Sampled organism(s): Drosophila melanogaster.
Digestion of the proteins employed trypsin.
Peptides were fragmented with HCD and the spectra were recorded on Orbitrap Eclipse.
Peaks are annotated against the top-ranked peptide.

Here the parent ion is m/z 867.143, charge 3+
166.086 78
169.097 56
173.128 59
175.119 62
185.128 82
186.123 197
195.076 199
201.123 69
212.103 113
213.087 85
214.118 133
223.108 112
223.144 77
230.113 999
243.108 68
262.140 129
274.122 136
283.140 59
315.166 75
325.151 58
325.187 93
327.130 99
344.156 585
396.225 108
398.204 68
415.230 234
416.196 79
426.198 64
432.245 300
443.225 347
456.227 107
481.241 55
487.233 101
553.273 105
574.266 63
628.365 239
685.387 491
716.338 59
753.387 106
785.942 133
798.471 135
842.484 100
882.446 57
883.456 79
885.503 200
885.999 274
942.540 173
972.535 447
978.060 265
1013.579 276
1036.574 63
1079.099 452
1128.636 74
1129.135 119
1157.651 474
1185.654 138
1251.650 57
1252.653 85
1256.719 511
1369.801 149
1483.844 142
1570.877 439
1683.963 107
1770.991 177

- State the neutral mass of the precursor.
  Applying (m/z − 1.00728) × 3 yields 2598.407 Da.

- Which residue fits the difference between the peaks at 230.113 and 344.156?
  Peak-to-peak difference 114.043; matches asparagine (N), residue mass 114.043.

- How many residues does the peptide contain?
  Its length is 25 residues.

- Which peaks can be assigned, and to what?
  230.11: b2, 344.16: b3, 1256.72: y12, 685.39: y7, 1157.65: y11, 1079.10: y21^2, 972.54: y10, 1570.88: y15, 443.23: b4, 432.25: y4, 1013.58: y20^2, 886.00: y17^2, 978.06: y19^2, 628.37: y6, 415.23: a4, 885.50: y9, 186.12: int. NV-28, 1770.99: y17, 942.54: y18^2, 1369.80: y13, 1483.84: y14, 1185.65: y23^2, 274.12: int. MAA, 798.47: y8, 214.12: int. NV, 785.94: y15^2, 262.14: y2, 1129.14: y22^2 13C, 212.10: b2-18, 1683.96: y16, 842.48: y16^2, 327.13: b3-17, 213.09: b2-17, 185.13: int. AL, 416.20: int. NVMA, 315.17: int. ISN, 1128.64: y22^2, 201.12: int. LS, 243.11: int. QN, 426.20: b4-17, 574.27: b5, 716.34: b7, 173.13: int. LS-28

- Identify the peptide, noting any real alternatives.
  TQNVMAALSISNIVK[+57.0215]SSLGPVGLDK [90%]

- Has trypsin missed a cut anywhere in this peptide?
  The peptide contains none.

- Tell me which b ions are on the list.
  b2, b3, b4, b5 and b7.